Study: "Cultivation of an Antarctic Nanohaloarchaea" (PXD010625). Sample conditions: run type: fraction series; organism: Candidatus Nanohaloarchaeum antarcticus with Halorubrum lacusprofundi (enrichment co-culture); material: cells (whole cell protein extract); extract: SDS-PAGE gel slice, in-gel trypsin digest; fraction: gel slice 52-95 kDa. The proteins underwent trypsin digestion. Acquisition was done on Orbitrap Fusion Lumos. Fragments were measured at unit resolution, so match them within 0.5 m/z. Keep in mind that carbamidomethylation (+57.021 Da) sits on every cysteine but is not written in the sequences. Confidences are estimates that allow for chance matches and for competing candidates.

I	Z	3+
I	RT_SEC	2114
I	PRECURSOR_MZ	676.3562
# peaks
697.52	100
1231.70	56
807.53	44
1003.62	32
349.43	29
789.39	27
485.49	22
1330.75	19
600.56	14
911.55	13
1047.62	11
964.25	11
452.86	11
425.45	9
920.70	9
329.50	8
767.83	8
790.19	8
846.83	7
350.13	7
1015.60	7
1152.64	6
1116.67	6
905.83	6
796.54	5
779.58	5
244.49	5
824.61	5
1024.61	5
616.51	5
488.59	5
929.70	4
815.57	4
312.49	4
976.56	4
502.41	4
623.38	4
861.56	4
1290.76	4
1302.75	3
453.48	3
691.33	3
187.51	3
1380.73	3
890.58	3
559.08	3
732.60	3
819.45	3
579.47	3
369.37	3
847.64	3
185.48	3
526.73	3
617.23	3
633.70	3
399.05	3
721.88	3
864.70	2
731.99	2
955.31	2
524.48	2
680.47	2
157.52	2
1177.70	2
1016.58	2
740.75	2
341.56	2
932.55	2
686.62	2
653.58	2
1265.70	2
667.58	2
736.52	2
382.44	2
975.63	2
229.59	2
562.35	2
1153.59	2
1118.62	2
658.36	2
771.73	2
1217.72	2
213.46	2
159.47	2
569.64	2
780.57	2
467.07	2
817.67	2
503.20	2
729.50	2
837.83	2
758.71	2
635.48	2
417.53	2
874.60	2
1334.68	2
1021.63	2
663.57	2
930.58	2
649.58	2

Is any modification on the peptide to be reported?
Nope.

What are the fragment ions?
485.49 y5, 600.56 y6 +D, 697.52 y7 +P, 349.43 y7^2+, 796.54 y8 +V, 911.55 y9 +D, 1024.61 y10 +L, 667.58 y13^2+ +LPV, 579.47 b6, 807.53 b8 +DL, 452.86 b9^2+ +P, 1003.62 b10 +V, 502.41 b10^2+, 1116.67 b11 +L, 559.08 b11^2+, 1231.70 b12 +D, 616.51 b12^2+, 1330.75 b13 +V, 680.47 y7-17, 789.39 b8-18, 790.19 b8-18 isotope

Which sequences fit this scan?
1. ALADAHDLPVLDVPDGVPGR [very strong]

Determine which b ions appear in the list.
b6, b8, b9, b10, b11, b12 and b13.